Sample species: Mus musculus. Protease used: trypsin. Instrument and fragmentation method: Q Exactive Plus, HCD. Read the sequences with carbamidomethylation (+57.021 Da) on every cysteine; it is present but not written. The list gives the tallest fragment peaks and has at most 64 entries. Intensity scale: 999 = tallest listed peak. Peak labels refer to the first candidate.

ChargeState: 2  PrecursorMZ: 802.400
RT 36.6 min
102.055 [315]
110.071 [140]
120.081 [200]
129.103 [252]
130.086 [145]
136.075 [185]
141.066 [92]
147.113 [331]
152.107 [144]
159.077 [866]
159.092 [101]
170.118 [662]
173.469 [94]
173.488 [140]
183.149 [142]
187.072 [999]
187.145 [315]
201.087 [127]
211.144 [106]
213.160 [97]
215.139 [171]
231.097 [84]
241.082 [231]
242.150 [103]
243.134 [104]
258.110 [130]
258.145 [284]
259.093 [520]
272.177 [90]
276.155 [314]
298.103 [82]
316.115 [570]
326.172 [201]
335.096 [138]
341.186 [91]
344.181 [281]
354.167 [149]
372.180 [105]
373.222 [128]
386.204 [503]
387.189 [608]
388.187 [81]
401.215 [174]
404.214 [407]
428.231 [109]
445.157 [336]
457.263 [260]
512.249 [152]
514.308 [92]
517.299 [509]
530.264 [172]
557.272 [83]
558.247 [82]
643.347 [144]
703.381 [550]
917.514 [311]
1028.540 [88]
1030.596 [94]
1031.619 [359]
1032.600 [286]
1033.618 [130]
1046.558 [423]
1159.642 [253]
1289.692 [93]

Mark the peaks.
147.113 -> y1 +K; 276.155 -> y2 +E; 404.214 -> y3 +Q; 517.299 -> y4 +I; 703.381 -> y5 +W; 917.514 -> y6 +K(hib); 1046.558 -> y7 +E; 1159.642 -> y8 +L; 187.072 -> b2 +DA; 316.115 -> b3 +E; 445.157 -> b4 +E; 558.247 -> b5 +L; 129.103 -> y1-H2O; 130.086 -> y1-NH3; 258.145 -> y2-H2O; 386.204 -> y3-H2O; 387.189 -> y3-NH3; 1028.540 -> y7-H2O; 298.103 -> b3-H2O; 159.077 -> a2; 201.087 -> int(AE); 215.139 -> int(EL-CO); 231.097 -> int(EE-CO); 241.082 -> int(EE-H2O); 242.150 -> int(IQ); 243.134 -> int(EL); 258.110 -> int(QE); 259.093 -> int(EE); 326.172 -> int(EK(hib)-H2O); 344.181 -> int(EK(hib)); 354.167 -> int(EEL-H2O); 372.180 -> int(EEL); 428.231 -> int(WIQ); 512.249 -> int(EK(hib)W-H2O); 514.308 -> int(K(hib)WI); 530.264 -> int(EK(hib)W); 557.272 -> int(WIQE); 643.347 -> int(LEK(hib)W); 102.055 -> immonium E; 159.092 -> immonium W

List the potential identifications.
  DAEELEK(hib)WIQEK (confidence 0.90)

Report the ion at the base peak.
The peak at m/z 187.072 comes from b2, that is, the first 2 residues (DA), charge 1+.